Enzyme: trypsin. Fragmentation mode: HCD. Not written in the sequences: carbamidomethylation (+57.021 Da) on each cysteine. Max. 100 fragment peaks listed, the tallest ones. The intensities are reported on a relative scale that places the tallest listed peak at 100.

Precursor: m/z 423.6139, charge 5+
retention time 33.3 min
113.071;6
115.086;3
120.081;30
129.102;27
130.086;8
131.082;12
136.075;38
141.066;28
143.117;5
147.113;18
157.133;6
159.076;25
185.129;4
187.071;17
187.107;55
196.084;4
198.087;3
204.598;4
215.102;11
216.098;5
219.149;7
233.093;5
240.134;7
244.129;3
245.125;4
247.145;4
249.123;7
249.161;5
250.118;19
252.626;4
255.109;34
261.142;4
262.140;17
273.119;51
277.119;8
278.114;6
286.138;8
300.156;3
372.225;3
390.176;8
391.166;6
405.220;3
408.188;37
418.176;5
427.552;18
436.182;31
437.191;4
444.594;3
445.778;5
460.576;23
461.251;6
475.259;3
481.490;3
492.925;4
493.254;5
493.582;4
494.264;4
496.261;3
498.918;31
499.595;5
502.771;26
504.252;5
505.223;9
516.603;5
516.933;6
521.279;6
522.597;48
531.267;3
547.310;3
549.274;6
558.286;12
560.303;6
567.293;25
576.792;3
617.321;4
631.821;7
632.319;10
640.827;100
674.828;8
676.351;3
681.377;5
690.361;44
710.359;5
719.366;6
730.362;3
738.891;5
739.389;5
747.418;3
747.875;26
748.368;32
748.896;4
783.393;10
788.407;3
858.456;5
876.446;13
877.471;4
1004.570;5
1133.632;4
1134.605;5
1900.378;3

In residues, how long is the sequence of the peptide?
18 residues.

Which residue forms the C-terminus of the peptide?
Lysine, i.e. K.

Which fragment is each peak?
147.113 -> y1 +K | 262.140 -> y2 +D | 505.223 -> y4 +NE | 250.118 -> y6^3 +DK | 876.446 -> y7 +K | 502.771 -> y8^2 +K | 567.293 -> y9^2 +E | 640.827 -> y10^2 +F | 427.552 -> y10^3 | 690.361 -> y11^2 +V | 460.576 -> y11^3 | 747.875 -> y12^2 +D | 498.918 -> y12^3 | 783.393 -> y13^2 +A | 522.597 -> y13^3 | 159.076 -> b2 +GT | 273.119 -> b3 +N | 436.182 -> b4 +Y | 129.102 -> y1-H2O | 130.086 -> y1-NH3 | 244.129 -> y2-H2O | 558.286 -> y9-H2O^2 | 631.821 -> y10-H2O^2 | 632.319 -> y10-NH3^2 | 141.066 -> b2-H2O | 255.109 -> b3-H2O | 418.176 -> b4-H2O | 131.082 -> a2 | 245.125 -> a3 | 408.188 -> a4 | 157.133 -> internal LA-CO | 185.129 -> internal LA | 187.071 -> internal AD | 187.107 -> internal DV-CO | 198.087 -> internal TN-H2O | 215.102 -> internal DV | 216.098 -> internal TN | 219.149 -> internal VF-CO | 247.145 -> internal VF | 249.123 -> internal FE-CO | 277.119 -> internal FE | 278.114 -> internal NY | 286.138 -> internal ADV | 300.156 -> internal LAD | 372.225 -> internal KKD | 120.081 -> imm. F | 136.075 -> imm. Y

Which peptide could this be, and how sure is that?
GTNYLADVFEKKDKNEDK
Confidence in the match: 99%

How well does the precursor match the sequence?
Since the calculated m/z is 423.6138, the error works out to +0.2 ppm.

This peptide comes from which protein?
Protein S100-A7 (S100A7, P31151), residues 51 to 68.

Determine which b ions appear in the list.
b2, b3 and b4.

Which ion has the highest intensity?
m/z 640.827 is assigned as y10^2, that is, the last 10 residues (FEKKDKNEDK), charge 2+.